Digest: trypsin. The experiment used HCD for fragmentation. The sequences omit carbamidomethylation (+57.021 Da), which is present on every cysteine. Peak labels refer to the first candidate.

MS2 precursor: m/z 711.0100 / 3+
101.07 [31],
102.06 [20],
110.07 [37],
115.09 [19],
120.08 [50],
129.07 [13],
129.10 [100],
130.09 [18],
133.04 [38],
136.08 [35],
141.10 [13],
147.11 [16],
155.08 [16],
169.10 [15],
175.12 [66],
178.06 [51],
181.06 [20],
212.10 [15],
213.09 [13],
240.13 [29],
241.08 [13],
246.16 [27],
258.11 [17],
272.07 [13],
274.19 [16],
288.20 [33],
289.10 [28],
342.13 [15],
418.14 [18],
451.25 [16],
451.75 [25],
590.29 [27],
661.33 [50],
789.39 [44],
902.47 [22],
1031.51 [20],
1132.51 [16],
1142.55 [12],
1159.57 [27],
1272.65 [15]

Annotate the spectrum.
y1 +R 175.12; y2 +A 246.16; y5 +SQE 590.29; y6 +A 661.33; y7 +Q 789.39; y8 +L 902.47; y9 +E 1031.51; y10 +Q 1159.57; y11 +I 1272.65; b2 +CQ 289.10; b3 +E 418.14; y10-NH3 1142.55; b2-NH3 272.07; a1 133.04; immonium Q 101.07; immonium E 102.06

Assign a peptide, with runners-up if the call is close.
CQEANQKIQELQASQEAR
Estimated probability: 99%

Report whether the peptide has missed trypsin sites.
Missed after K7; count 1.

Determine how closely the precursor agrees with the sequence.
By calculation the m/z is 711.0114, which means an error of -2.0 ppm.

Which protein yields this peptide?
Mitotic spindle assembly checkpoint protein MAD1 (MAD1L1, Q9Y6D9), residues 201 to 218.